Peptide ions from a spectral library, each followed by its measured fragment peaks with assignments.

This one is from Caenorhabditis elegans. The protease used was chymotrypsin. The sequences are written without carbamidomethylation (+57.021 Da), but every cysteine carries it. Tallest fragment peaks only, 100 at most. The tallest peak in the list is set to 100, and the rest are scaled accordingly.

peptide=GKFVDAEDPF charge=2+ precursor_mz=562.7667
110.071 2
116.071 2
120.081 19 imm. F
129.102 21
132.102 3
136.076 3
139.087 1
143.118 3
155.082 2
155.118 2
159.076 3 DA-CO internal
159.092 2
159.113 1
166.086 13 y1
169.097 3 b2-NH3
169.134 8
171.113 4
173.129 7
181.097 7
183.113 6
183.149 2
185.092 9 DP-CO internal
186.124 15 b2
187.071 4 DA internal
195.113 1
196.061 3
197.129 10
199.108 9
200.139 4
201.087 2 AE internal
205.097 2
213.087 6 DP internal
215.103 2 VD internal
217.134 3
219.149 6 FV-CO internal
226.082 2
226.119 2
228.134 2
231.149 2
244.093 2
247.144 4 FV internal
254.150 4
258.160 1
263.139 100 y2
267.116 2
279.171 1
280.166 18
283.141 2
285.193 2
286.140 2 VDA internal
288.171 2
298.176 23
301.119 2
301.151 2 b6-NH3^2
304.166 2
315.182 12 b3-H2O
316.114 7 DAE internal
333.193 14 b3
343.129 3
351.240 2
353.218 2
362.171 8 FVD internal
369.176 2
369.250 6
375.239 3 KFV internal
378.166 8 y3
379.234 5
397.245 7
403.234 4
404.266 7 a4
405.213 2
413.131 2
414.251 2 b4-H2O
415.183 2 VDAE internal
431.142 7 DAED internal
432.261 14 b4
433.209 3 FVDA internal
445.245 2
448.219 2
463.256 18
484.258 1
501.243 2
501.283 2
519.256 2
519.297 1 a5
529.279 2 b5-H2O
530.210 3
547.290 10 b5
590.329 1 a6
600.313 2 b6-H2O
616.259 2
618.325 6 b6
648.299 3
677.276 3
729.358 2 b7-H2O
747.368 6 b7
763.324 2
844.386 4 b8-H2O
862.394 22 b8
887.476 2
Chance of being right: 0.99

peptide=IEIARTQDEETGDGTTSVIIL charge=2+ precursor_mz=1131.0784
161.116 10
180.294 11
184.034 10
184.492 11
199.181 28
202.082 12
215.139 22 a2
243.134 45 b2
243.263 14
321.423 11
402.162 14
407.189 14
414.162 15
442.622 13
521.083 33
531.205 17
570.343 16
583.356 30 b5
593.290 13 b10^2
644.299 14
678.804 15
729.839 19 b13^2
752.332 19
756.297 12
785.872 21
799.875 23 b15-H2O^2
808.879 15 b15^2
812.465 35 b7
821.604 12
832.379 15
841.393 19
850.394 34 b16-H2O^2
862.903 23
875.897 21
884.905 22
927.492 73 b8
934.435 15
1032.432 16
1056.535 45 b9
1185.577 100 b10
1258.610 15
1286.621 62 b11
1343.642 32 b12
1458.677 91 b13
1515.699 39 b14
1767.291 15
1786.808 24 b17-H2O
1875.895 19 a18
1903.880 19 b18
1988.986 17
Chance of being right: 0.99

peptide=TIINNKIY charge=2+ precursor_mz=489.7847
101.071 4
129.103 7
136.076 4 imm. Y
142.123 3
165.055 5
169.133 1
182.081 6 y1
187.144 100 a2
197.165 1
199.181 2
209.093 1
212.067 1
215.140 17 b2
225.135 1
226.119 6
228.135 8 IN internal
229.094 5 NN internal
243.146 12 NK internal
322.152 2
323.136 8
325.151 2
338.219 1
339.178 1
340.162 8
342.178 6 INN internal
356.230 5 NKI internal
357.189 8 NNK internal
368.157 3
423.261 4 y3
425.252 1
435.236 3
436.220 7
442.275 1
452.263 4
453.247 9
470.273 18 INNK internal
481.241 1
537.304 2 y4
538.336 2
548.321 1
555.363 2
565.347 6
583.357 18
634.321 1 y5-NH3
651.347 4 y5
747.406 2 y6-NH3
764.432 3 y6
797.489 1 b7
Chance of being right: 0.99

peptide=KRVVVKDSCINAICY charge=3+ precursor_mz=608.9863
157.133 12
158.093 6
165.055 34
166.087 4
182.081 51 y1
185.129 14
186.088 11
200.140 4
219.080 4
228.135 7
246.128 11
248.070 9
252.069 8
254.151 6
268.178 4 b2-NH3
274.122 7
279.080 26
285.204 5 b2
292.133 6
296.107 19
299.172 9 INA internal
318.149 10
324.102 42 y2-H2O
342.113 91 y2
345.087 5 DSC-H2O internal
363.098 7 DSC internal
384.272 5 b3
446.273 7
455.346 6 a4
464.236 4
483.342 15 b4
554.416 11 a5
565.385 3 b5-NH3
582.411 32 b5
599.438 4
627.374 4
661.262 3
676.878 8 b12-H2O^2
710.505 11 b6
733.422 3 b13-H2O^2
764.455 4
789.360 6
820.443 4
825.532 17 b7
877.465 9
893.594 4
912.564 4 b8
924.550 5
929.592 5
934.486 33
935.519 8
952.547 6
955.610 4
981.585 8
993.587 6
1006.592 4
1023.619 10
1033.553 14
1044.600 6 a9
1054.583 3 b9-H2O
1069.626 12
1072.594 9 b9
1080.615 8
1089.619 4
1094.672 8
1097.644 6
1104.593 6
1106.672 3
1140.662 4
1143.634 7
1153.634 6
1157.675 8
1157.686 27 a10
1165.707 3
1167.672 5 b10-H2O
1185.681 33 b10
1199.672 15
1211.700 7
1216.693 93
1228.725 5
1238.697 3
1240.650 10
1254.695 4
1256.716 11
1262.727 3
1279.755 4
1299.723 46 b11
1325.742 19
1335.724 5
1342.766 32 a12
1353.738 33 b12-NH3
1367.783 7
1370.760 100 b12
1412.808 4
1438.825 17
1455.851 17 a13
1466.823 11 b13-NH3
1483.845 27 b13
1530.796 4
1643.875 5 b14
Chance of being right: 0.99

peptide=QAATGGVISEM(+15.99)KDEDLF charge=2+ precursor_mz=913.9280
154.098 17
155.082 41
166.086 17 y1
168.066 20
172.108 54 a2
182.093 31 b2-H2O
186.076 14
200.103 73 b2
204.087 23
212.140 16
214.119 13 GGV internal
216.098 16 TGG internal
226.119 14 AAT-H2O internal
244.129 14 AAT internal
245.077 12
253.130 29 b3-H2O
271.140 72 b3
276.138 27
279.171 15 y2
287.135 15 ATGG internal
287.172 22
309.156 10
315.166 17 TGGV internal
327.167 15
336.167 15
337.151 35
354.178 20 b4-H2O
358.209 11
360.104 27 DED internal
364.118 20 SEM(+15.99) internal
372.189 10 b4
386.204 14
391.165 10 M(+15.99)KD internal
394.173 47
412.184 28 b5-NH3
428.215 16
441.210 13
451.194 46
468.220 30 b6-H2O
469.204 100 b6-NH3
473.188 15 DEDL internal
477.202 11 ISEM(+15.99) internal
486.231 11 b6
488.199 18 KDED internal
492.213 10 SEM(+15.99)K internal
520.208 15 EM(+15.99)KD internal
539.294 22
543.242 14
550.263 15
567.290 56 b7-H2O
571.236 15
585.299 18 b7
601.283 29
607.239 26
611.808 10
635.234 18
656.326 13
672.283 11
680.372 32 b8-H2O
684.319 15
720.324 19
736.282 27
748.321 18
764.277 13
765.842 19 b15-H2O^2
766.360 39 y6
785.367 12
787.309 36
833.297 10
849.390 26
851.308 64
882.383 12
896.443 19 b10-H2O
900.395 49
936.397 14
946.380 16
964.391 69
978.442 10 y8-CH4SO
979.481 15
1013.475 17
1043.482 12 b11-H2O
1047.461 11
1065.471 35 y9-CH4SO
1077.477 17
1113.503 18
1120.480 12
1129.468 43 y9
1177.503 24
1178.552 24 y10-CH4SO
1242.552 28 y10
1278.550 13
1349.582 11
1391.660 20
1398.669 12
1455.665 15 y13
1466.676 18
1467.658 15
1492.709 15 y14-CH4SO
1531.653 16 b15-NH3
1556.718 12 y14
Chance of being right: 0.99